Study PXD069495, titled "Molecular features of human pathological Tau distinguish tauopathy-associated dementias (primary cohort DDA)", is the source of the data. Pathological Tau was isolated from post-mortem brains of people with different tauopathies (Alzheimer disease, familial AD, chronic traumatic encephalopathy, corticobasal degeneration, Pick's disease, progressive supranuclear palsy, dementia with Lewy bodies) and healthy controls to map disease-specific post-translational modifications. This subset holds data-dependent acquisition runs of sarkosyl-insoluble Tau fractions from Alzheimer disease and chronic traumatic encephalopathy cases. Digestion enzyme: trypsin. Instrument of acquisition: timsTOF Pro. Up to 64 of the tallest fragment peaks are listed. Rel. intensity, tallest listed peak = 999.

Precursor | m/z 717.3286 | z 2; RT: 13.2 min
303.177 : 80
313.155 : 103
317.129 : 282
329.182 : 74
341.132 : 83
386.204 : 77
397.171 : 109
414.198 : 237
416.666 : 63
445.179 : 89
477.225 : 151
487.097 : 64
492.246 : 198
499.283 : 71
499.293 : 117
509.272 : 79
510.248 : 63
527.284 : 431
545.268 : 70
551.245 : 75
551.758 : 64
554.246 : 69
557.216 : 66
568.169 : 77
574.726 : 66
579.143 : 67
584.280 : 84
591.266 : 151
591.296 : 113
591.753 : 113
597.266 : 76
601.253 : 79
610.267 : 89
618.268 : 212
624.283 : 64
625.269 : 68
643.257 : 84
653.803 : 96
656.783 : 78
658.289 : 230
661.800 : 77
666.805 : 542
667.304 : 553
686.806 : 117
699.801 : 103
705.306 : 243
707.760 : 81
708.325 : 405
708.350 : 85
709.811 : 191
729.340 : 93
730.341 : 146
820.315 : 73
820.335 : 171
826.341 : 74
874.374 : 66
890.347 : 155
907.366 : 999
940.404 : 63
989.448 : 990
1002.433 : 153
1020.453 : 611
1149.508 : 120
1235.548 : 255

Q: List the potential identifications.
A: TPSQLSDNNC(pam)RQ (0.99)

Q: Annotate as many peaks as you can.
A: 303.177 y2+, 477.225 y3+, 591.266 y4+, 705.306 y5+, 820.335 y6+, 907.366 y7+, 1020.453 y8+, 1235.548 y10+, 618.268 y10++, 666.805 y11++, 414.198 b4+, 527.284 b5+, 729.340 b7+, 890.347 y7-NH3+, 445.179 y7-H2O++, 1002.433 y8-H2O+, 658.289 y11-NH3++, 397.171 b4-NH3+, 509.272 b5-H2O+, 510.248 b5-NH3+, 940.404 b9-NH3+, 386.204 a4+, 708.325 parent-H2O++, 329.182 int SQL, 667.304 y11++ isotope

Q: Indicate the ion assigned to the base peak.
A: m/z 907.366 is assigned as y7+, that is, the last 7 residues (SDNNCRQ), charge 1+.

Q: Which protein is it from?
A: Vacuolar protein sorting-associated protein 26B (VPS26B, Q4G0F5), residues 325 to 336.

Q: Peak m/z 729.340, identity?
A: m/z 729.340 corresponds to b7+, i.e. the first 7 residues (TPSQLSD), charge 1+.

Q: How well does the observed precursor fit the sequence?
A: Theory gives m/z 717.3255; the error is then +4.3 ppm.